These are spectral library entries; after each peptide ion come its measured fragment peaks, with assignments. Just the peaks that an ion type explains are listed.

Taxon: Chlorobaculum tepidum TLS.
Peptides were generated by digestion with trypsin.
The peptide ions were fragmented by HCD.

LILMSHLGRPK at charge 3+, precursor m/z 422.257
197.103 10 internal SH-CO
199.180 100 a2
217.136 34 internal LM-CO
225.098 31 internal SH
227.174 17 b2
244.165 9 y2
245.130 8 internal LM
251.151 9 internal HL
327.214 9 internal LGR
354.219 47 y6++
356.139 10 internal MSH
397.735 32 y7++
440.263 9 y4-NH3
454.251 8 y8-H2O++
457.288 57 y4
463.256 28 y8++
519.798 29 y9++
553.347 9 y5-NH3
570.372 64 y5
707.432 15 y6
777.439 10 y7-NH3
794.462 66 y7
925.506 16 y8
Reliability: 99%